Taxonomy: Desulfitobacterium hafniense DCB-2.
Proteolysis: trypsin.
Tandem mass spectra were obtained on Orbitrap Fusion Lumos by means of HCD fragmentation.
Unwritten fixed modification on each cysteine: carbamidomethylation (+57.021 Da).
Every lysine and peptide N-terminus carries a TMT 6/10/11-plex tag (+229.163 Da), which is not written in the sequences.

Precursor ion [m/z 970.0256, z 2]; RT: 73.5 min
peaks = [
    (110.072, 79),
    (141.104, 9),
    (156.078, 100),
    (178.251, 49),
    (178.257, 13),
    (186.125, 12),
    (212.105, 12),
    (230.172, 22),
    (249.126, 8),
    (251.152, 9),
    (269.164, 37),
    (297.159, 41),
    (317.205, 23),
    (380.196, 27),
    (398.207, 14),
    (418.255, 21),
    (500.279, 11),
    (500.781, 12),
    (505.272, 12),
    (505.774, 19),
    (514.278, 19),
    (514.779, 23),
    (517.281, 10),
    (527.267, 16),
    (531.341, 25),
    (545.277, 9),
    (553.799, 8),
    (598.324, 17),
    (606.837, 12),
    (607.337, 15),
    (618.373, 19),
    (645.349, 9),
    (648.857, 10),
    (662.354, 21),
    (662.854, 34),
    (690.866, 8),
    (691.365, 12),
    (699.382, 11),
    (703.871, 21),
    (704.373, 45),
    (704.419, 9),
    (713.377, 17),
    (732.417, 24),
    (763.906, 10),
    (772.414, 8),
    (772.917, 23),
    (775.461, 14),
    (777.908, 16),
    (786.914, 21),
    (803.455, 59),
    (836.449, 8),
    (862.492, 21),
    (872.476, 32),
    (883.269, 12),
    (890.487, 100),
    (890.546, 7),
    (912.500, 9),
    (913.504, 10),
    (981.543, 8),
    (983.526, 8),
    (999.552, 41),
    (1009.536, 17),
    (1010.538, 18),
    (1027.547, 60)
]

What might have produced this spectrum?
STISNASHPAQTFVLH
Est. probability: 99%
Close rivals: none found

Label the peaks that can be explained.
- immonium H, 110.072
- y1, 156.078
- cleaved tag, 230.172
- int. TF, 249.126
- y2-18, 251.152
- y2, 269.164
- int. PAQ, 297.159
- b1, 317.205
- int. PAQT, 398.207
- b2, 418.255
- b8-18^2+, 505.272
- b8^2+, 514.278
- b8^2+ isotope, 514.779
- b3, 531.341
- int. PAQTF, 545.277
- b9-18^2+, 553.799
- b10^2+, 598.324
- b4, 618.373
- b11^2+, 662.354
- b12-18^2+, 703.871
- a5, 704.419
- b5, 732.417
- a6, 775.461
- b6, 803.455
- a7, 862.492
- b7-18, 872.476
- b7, 890.487
- y8, 912.500
- y8 isotope, 913.504
- a8, 999.552
- b8-18, 1009.536
- b8-18 isotope, 1010.538
- b8, 1027.547

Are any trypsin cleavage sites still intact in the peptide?
No, none.